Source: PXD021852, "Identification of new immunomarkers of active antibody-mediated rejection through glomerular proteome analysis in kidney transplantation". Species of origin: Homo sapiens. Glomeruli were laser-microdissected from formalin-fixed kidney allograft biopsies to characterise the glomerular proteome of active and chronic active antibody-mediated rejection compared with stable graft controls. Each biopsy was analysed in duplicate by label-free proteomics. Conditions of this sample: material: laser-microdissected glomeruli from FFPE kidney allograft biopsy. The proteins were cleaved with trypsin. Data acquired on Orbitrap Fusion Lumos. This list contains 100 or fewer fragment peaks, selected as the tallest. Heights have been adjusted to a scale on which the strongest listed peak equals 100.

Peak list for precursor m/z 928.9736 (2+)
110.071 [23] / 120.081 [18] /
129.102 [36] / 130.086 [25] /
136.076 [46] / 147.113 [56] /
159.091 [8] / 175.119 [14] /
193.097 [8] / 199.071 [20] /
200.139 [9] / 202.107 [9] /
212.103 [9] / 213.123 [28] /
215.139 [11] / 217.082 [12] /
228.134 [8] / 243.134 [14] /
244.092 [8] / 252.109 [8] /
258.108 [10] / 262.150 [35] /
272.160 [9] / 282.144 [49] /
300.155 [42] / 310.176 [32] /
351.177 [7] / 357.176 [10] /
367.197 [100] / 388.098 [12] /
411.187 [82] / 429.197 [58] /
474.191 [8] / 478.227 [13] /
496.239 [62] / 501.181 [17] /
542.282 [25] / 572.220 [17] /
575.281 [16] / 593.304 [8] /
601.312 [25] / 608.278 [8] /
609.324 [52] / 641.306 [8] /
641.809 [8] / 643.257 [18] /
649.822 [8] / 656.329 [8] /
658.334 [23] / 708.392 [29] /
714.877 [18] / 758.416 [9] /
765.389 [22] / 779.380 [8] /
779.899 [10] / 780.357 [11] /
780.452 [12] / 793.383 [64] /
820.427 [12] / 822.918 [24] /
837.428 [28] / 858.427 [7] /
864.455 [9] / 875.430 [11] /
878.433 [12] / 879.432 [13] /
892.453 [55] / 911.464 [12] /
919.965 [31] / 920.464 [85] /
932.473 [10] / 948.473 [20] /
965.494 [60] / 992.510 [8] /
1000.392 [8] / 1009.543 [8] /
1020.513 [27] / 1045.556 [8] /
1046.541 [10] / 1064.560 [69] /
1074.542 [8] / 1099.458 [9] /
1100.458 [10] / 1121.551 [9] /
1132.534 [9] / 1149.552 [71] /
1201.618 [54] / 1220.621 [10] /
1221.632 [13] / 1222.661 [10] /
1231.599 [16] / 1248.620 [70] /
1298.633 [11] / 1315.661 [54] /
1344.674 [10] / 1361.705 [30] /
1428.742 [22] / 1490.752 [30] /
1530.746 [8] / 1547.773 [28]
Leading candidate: [Formyl]-LASELNHVQEVLEGYK
Probability: 0.80
Precursor neutral mass: 1855.933 Da
Marked peaks: 147.113 y1, 310.176 y2, 367.197 y3, 496.239 y4, 609.324 y5, 708.392 y6, 837.428 y7, 965.494 y8, 1064.560 y9, 1201.618 y10, 601.312 y10^2+, 1315.661 y11, 658.334 y11^2+, 1428.742 y12, 714.877 y12^2+, 822.918 y14^2+, 858.427 y15^2+, 213.123 b2, 300.155 b3, 429.197 b4, 542.282 b5, 656.329 b6, 793.383 b7, 892.453 b8, 1020.513 b9, 1149.552 b10, 575.281 b10^2+, 1248.620 b11, 1361.705 b12, 1490.752 b13, 1547.773 b14, 129.102 y1-H2O, 130.086 y1-NH3, 478.227 y4-H2O, 948.473 y8-NH3, 1046.541 y9-H2O, 1298.633 y11-NH3, 649.822 y11-NH3^2+, 282.144 b3-H2O, 411.187 b4-H2O, 875.430 b8-NH3, 1132.534 b10-NH3, 1231.599 b11-NH3, 1344.674 b12-NH3, 1530.746 b14-NH3, 765.389 b14-H2O^2+, 272.160 a3, 864.455 a8, 992.510 a9, 1121.551 a10, 1220.621 a11, 919.965 parent-H2O^2+, 920.464 parent-NH3^2+, 199.071 internal SE-H2O, 200.139 internal LN-CO, 215.139 internal EL-CO, 217.082 internal SE, 228.134 internal LN, 243.134 internal EL, 252.109 internal NH, 258.108 internal QE, 351.177 internal NHV, 357.176 internal ELN, 110.071 immonium H, 136.076 immonium Y, 1221.632 a11 M+1